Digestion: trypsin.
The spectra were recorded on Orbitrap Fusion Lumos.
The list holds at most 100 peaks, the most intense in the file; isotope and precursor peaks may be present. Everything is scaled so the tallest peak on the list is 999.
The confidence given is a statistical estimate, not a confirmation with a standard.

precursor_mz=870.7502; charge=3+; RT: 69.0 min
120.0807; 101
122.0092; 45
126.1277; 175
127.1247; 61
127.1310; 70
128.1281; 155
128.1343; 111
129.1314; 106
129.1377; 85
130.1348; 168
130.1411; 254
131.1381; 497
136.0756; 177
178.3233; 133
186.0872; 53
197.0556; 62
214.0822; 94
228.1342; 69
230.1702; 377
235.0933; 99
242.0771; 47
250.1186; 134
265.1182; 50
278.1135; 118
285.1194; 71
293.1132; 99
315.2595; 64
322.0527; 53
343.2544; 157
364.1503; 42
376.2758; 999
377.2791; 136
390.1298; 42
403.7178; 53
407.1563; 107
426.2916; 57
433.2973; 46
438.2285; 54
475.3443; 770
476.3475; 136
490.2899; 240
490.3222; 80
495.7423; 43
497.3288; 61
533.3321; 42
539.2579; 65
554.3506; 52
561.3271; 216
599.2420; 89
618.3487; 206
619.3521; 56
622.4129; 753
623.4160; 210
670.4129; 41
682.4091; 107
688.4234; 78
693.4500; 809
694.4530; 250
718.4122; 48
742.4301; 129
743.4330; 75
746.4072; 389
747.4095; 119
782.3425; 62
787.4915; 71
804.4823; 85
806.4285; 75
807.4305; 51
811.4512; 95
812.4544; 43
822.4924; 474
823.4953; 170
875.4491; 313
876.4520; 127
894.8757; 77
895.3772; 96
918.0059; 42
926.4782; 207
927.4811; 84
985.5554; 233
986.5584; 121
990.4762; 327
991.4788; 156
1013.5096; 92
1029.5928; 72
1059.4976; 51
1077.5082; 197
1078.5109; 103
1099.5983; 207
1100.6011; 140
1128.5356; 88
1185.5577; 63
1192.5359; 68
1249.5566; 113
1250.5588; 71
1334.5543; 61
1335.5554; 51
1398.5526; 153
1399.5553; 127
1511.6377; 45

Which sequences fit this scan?
1) [TMT6plex]-LM[Oxidation]AGQEDSN[Deamidated]GC[Methylthio]INYEAFVK[TMT6plex] | almost certain

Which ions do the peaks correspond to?
376.2758 = y1, 475.3443 = y2, 622.4129 = y3, 693.4500 = y4, 822.4924 = y5, 985.5554 = y6, 1099.5983 = y7, 343.2544 = b1, 490.2899 = b2, 561.3271 = b3, 618.3487 = b4, 746.4072 = b5, 875.4491 = b6, 990.4762 = b7, 1077.5082 = b8, 1192.5359 = b9, 1249.5566 = b10, 1398.5526 = b11, 1511.6377 = b12, 804.4823 = y5-18, 426.2916 = b2-64, 497.3288 = b3-64, 554.3506 = b4-64, 682.4091 = b5-64, 811.4512 = b6-64, 926.4782 = b7-64, 1013.5096 = b8-64, 1059.4976 = b8-18, 1128.5356 = b9-64, 1185.5577 = b10-64, 1334.5543 = b11-64, 315.2595 = a1, 533.3321 = a3, 718.4122 = a5, 186.0872 = internal GQ, 228.1342 = internal IN, 250.1186 = internal NY-28, 265.1182 = internal YE-28, 278.1135 = internal NY, 293.1132 = internal YE, 322.0527 = internal N[Deamidated]GC[Methylthio], 364.1503 = internal YEA, 407.1563 = internal NYE, 120.0807 = Imm-F, 136.0756 = Imm-Y, 230.1702 = cleaved tag, 126.1277 = reporter, 127.1247 = reporter, 127.1310 = reporter, 128.1281 = reporter, 128.1343 = reporter, 129.1314 = reporter, 129.1377 = reporter, 130.1348 = reporter, 130.1411 = reporter, 131.1381 = reporter, 377.2791 = y1 M+1, 476.3475 = y2 M+1, 619.3521 = b4 M+1, 623.4160 = y3 M+1, 694.4530 = y4 M+1, 747.4095 = b5 M+1, 812.4544 = b6-64 M+1, 823.4953 = y5 M+1, 876.4520 = b6 M+1, 927.4811 = b7-64 M+1, 986.5584 = y6 M+1, 991.4788 = b7 M+1, 1078.5109 = b8 M+1, 1100.6011 = y7 M+1, 1250.5588 = b10 M+1, 1335.5554 = b11-64 M+1, 1399.5553 = b11 M+1

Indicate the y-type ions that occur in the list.
y1, y2, y3, y4, y5, y6 and y7.

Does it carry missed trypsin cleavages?
Missed sites: 0.

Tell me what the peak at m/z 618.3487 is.
What appears at m/z 618.3487 is b4, namely the first 4 residues (LMAG), charge 1+.

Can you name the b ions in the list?
b1, b2, b3, b4, b5, b6, b7, b8, b9, b10, b11 and b12.